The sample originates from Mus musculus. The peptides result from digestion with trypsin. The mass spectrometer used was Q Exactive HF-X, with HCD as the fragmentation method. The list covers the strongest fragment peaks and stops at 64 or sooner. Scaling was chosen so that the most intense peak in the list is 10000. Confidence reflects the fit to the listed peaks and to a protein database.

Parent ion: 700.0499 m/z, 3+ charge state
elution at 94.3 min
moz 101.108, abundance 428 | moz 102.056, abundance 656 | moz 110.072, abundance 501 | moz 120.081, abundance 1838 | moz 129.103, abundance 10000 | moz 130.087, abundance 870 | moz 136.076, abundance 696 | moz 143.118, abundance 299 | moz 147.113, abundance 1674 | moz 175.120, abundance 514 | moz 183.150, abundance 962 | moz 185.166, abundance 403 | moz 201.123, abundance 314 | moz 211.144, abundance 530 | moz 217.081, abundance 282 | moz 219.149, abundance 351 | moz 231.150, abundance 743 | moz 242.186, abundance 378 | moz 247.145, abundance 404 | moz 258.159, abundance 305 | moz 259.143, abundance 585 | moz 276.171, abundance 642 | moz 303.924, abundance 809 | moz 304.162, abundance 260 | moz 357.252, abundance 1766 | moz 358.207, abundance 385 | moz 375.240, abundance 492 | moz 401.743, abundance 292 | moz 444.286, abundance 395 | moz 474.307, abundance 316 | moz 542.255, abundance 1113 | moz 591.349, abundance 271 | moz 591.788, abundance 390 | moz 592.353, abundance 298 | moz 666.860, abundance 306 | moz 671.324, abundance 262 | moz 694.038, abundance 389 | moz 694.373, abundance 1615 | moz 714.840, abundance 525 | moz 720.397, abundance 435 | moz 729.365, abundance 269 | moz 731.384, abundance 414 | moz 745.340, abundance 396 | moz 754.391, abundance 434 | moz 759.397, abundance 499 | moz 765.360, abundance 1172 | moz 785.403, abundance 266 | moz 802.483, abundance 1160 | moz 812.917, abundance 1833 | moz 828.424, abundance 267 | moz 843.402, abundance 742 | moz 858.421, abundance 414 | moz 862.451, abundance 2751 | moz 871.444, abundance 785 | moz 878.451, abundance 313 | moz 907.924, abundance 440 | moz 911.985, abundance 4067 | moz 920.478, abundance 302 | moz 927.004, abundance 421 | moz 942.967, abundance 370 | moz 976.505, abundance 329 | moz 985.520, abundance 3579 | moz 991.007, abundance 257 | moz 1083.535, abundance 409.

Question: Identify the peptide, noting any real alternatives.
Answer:
#1 KFVVYEVLREDEFSPLK [99%]

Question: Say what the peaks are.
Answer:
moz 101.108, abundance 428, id a1 | moz 102.056, abundance 656, id imm. E | moz 110.072, abundance 501, id n/a | moz 120.081, abundance 1838, id imm. F | moz 129.103, abundance 10000, id y1-H2O | moz 130.087, abundance 870, id y1-NH3 | moz 136.076, abundance 696, id imm. Y | moz 143.118, abundance 299, id n/a | moz 147.113, abundance 1674, id y1 | moz 175.120, abundance 514, id n/a | moz 183.150, abundance 962, id int. PL-CO | moz 185.166, abundance 403, id n/a | moz 201.123, abundance 314, id n/a | moz 211.144, abundance 530, id int. PL | moz 217.081, abundance 282, id n/a | moz 219.149, abundance 351, id int. FV-CO | moz 231.150, abundance 743, id n/a | moz 242.186, abundance 378, id y2-H2O | moz 247.145, abundance 404, id int. FV | moz 258.159, abundance 305, id b2-H2O | moz 259.143, abundance 585, id b2-NH3 | moz 276.171, abundance 642, id b2 | moz 303.924, abundance 809, id n/a | moz 304.162, abundance 260, id n/a | moz 357.252, abundance 1766, id y3 | moz 358.207, abundance 385, id n/a | moz 375.240, abundance 492, id b3 | moz 401.743, abundance 292, id n/a | moz 444.286, abundance 395, id y4 | moz 474.307, abundance 316, id b4 | moz 542.255, abundance 1113, id n/a | moz 591.349, abundance 271, id y5 | moz 591.788, abundance 390, id n/a | moz 592.353, abundance 298, id n/a | moz 666.860, abundance 306, id y11++ | moz 671.324, abundance 262, id n/a | moz 694.038, abundance 389, id parent-H2O+++ | moz 694.373, abundance 1615, id parent-NH3+++ | moz 714.840, abundance 525, id n/a | moz 720.397, abundance 435, id y6 | moz 729.365, abundance 269, id n/a | moz 731.384, abundance 414, id y12++ | moz 745.340, abundance 396, id n/a | moz 754.391, abundance 434, id b12++ | moz 759.397, abundance 499, id n/a | moz 765.360, abundance 1172, id n/a | moz 785.403, abundance 266, id n/a | moz 802.483, abundance 1160, id n/a | moz 812.917, abundance 1833, id y13++ | moz 828.424, abundance 267, id n/a | moz 843.402, abundance 742, id n/a | moz 858.421, abundance 414, id n/a | moz 862.451, abundance 2751, id y14++ | moz 871.444, abundance 785, id b14++ | moz 878.451, abundance 313, id n/a | moz 907.924, abundance 440, id n/a | moz 911.985, abundance 4067, id y15++ | moz 920.478, abundance 302, id n/a | moz 927.004, abundance 421, id n/a | moz 942.967, abundance 370, id n/a | moz 976.505, abundance 329, id b16++ | moz 985.520, abundance 3579, id y16++ | moz 991.007, abundance 257, id n/a | moz 1083.535, abundance 409, id n/a.

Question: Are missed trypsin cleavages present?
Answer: The enzyme failed to cut after K1 and R9, giving a count of 2.

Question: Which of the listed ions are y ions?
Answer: y1, y3, y4, y5, y6, y11, y12, y13, y14, y15 and y16.